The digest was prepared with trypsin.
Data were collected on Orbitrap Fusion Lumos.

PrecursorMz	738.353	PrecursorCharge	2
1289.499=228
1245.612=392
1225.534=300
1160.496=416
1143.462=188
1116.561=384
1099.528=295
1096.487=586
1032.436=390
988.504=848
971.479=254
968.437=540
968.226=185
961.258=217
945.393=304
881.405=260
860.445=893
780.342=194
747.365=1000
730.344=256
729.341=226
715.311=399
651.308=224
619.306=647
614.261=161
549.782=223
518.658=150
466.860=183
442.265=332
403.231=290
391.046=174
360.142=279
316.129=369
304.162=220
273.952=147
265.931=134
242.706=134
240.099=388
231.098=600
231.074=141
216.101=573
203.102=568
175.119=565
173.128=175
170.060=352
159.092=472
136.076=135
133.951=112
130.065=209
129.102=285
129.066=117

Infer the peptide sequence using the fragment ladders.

For precursor m/z 738.353 and charge 2+: neutral mass 1474.691 Da.

y fragments, read from the C-terminus, starting with one water and one proton (19.018):
y1 175.119: +156.101 = R
y2 304.162: +129.043 = E
y3 403.231: +99.069 = V
y5 619.306: +216.075 = a gap that may be C + L/I, or D + T, or E + S (this step gives no order)
y6 747.365: +128.059 = Q
y7 860.445: +113.080 = L/I
y8 988.504: +128.059 = Q
y9 1116.561: +128.057 = Q
y10 1245.612: +129.051 = E
The last y ion falls 230.09 short of MH+, which corresponds to a gap that may be E + T (this step gives no order)

b ladder (N-terminus first), start = proton (1.007):
b2 231.098: +230.091 = a gap that may be E + T, or M + V (this step gives no order)
b3 360.142: +129.044 = E
b ion 729.341: +369.199 = an unresolved gap

Result: [gap 230.091]EQQLQ[gap 216.075]VER, incomplete where a mass is shown. I and L are not distinguished.

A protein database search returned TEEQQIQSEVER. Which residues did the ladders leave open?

230.091 = TE (calculated 230.090)
216.075 = SE (calculated 216.075)
Peptide mass: 1474.690 Da (calculated).

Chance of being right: 0.99
Fragment ions:
175.119: y1+
304.162: y2+
403.231: y3+
619.306: y5+
747.365: y6+
860.445: y7+
988.504: y8+
1116.561: y9+
1245.612: y10+
231.098: b2+
360.142: b3+
729.341: b6+
730.344: y6-NH3+
971.479: y8-NH3+
1099.528: y9-NH3+
549.782: y9-H2O++
203.102: a2+